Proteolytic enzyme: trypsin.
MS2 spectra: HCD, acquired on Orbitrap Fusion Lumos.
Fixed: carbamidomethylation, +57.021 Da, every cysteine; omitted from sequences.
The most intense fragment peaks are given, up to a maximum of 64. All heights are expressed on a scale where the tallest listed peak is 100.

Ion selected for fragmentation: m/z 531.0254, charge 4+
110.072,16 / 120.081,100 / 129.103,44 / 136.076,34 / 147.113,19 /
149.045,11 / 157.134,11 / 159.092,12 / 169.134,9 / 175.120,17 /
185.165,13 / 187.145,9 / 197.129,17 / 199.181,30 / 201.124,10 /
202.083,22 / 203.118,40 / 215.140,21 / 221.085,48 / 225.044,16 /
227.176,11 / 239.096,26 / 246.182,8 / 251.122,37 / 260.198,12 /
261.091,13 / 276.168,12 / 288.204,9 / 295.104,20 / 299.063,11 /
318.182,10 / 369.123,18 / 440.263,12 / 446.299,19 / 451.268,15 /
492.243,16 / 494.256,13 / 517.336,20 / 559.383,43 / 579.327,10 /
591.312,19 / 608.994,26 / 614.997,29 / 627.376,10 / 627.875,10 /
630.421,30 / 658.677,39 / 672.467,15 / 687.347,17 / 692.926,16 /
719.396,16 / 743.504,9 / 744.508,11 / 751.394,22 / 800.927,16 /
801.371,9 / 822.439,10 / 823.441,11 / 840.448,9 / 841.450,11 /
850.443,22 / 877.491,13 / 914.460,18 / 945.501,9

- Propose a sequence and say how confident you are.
  FMEIVKDSLAHGENVYLR, probability 99%

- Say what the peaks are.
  {"110.072": "H immonium", "120.081": "F immonium", "136.076": "Y immonium", "175.120": "y1", "251.122": "a2", "288.204": "y2", "451.268": "y3", "494.256": "y8++", "614.997": "y16+++", "658.677": "y17+++", "687.347": "y12++", "751.394": "y13++", "800.927": "y14++", "850.443": "y7"}

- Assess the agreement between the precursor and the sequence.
  Taking 531.0254 as the calculated m/z, the error equals 0.0 ppm.

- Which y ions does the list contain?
  y1, y2, y3, y7, y8, y12, y13, y14, y16 and y17.